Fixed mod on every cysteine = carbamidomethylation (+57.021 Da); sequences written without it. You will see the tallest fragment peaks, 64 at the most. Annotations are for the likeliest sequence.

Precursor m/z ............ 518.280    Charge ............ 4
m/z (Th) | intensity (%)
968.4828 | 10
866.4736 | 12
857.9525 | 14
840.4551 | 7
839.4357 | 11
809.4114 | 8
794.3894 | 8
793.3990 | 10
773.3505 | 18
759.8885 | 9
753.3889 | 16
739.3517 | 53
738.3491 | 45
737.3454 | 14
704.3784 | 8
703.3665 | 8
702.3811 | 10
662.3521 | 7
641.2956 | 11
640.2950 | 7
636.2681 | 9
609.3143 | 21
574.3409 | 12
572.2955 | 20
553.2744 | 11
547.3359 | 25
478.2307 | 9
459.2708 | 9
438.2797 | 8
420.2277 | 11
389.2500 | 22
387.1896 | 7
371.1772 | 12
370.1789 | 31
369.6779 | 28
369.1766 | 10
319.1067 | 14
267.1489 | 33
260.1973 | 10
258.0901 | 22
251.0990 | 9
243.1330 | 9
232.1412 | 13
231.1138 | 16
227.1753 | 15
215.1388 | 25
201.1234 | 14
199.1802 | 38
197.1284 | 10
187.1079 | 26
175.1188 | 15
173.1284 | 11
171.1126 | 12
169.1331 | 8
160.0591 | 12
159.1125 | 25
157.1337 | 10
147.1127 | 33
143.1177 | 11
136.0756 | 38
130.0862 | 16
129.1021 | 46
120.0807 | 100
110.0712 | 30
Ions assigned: imm(F) at 120.08 | y1-18 at 129.10 | a2 at 199.18 | imm(Y) at 136.08 | y1 at 147.11 | imm(H) at 110.07 | y4 at 547.34 | y14^3+ at 572.30 | b13-18^2+ at 753.39 | y1-17 at 130.09 | b2 at 227.18 | y14^2+ at 857.95 | y6^2+ at 420.23 | y6 at 839.44 | y11^2+ at 702.38 | y7 at 968.48 | y12^2+ at 759.89 | y13^2+ at 809.41
Sequences that fit: {"LLEPVDHGKIEYEPFRK": "99%"}
Formula: C96H148N24O27
Monoisotopic mass: 2069.0946 Da
Matched intensity: 39%
Cleavages seen: 9 of 16
Neutral mass: 2069.091 Da
Residues the ladder does not order: H7-I10, Y12-E13, P14-R16

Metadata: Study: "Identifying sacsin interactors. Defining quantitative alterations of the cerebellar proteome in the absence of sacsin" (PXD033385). Organisms in this study: Homo sapiens and Mus musculus. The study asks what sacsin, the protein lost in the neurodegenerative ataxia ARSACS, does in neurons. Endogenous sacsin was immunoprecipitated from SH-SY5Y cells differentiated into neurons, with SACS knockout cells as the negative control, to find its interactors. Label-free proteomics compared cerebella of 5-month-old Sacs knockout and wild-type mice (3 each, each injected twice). Protein cleavage by trypsin. The experiment used HCD for fragmentation.